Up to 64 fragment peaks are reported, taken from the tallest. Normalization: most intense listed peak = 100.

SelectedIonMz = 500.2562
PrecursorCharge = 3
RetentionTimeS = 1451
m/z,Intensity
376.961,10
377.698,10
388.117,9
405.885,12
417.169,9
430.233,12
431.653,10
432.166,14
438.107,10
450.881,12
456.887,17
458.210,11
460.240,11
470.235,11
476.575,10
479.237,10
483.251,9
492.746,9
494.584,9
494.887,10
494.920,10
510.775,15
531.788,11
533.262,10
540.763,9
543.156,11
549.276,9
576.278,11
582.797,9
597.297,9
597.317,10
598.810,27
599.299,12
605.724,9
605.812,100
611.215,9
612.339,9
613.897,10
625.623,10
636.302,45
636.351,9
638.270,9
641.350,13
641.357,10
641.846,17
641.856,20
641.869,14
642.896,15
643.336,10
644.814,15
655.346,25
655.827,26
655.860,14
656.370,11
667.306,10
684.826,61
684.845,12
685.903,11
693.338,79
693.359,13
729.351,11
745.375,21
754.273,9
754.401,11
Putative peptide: LPKNWDWRNVNG, probability 90%
Mass error: -0.6 ppm; Matched intensity: 38%; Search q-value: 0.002; From protein: Cathepsin Z (Ctsz, Q9WUU7); Taxon: Mus musculus; Measured neutral mass: 1497.747 Da
Peak identities:
745.38 → y(6)
644.81 → y(10)++
693.34 → y(11)++
377.70 → b(6)++
605.81 → b(9)++
655.35 → b(10)++
636.30 → y(10)-NH3++
684.83 → y(11)-NH3++
597.30 → b(9)-NH3++
494.58 → precursor-NH3+++
494.92 → precursor-NH3+++ isotope

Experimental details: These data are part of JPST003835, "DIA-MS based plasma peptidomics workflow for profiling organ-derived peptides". Sample organism: Mus musculus. Recorded for this sample: material: liver; extract: endogenous peptide extract. Take into account that no protease digestion was applied to these peptides. The instrument in this experiment was timsTOF HT.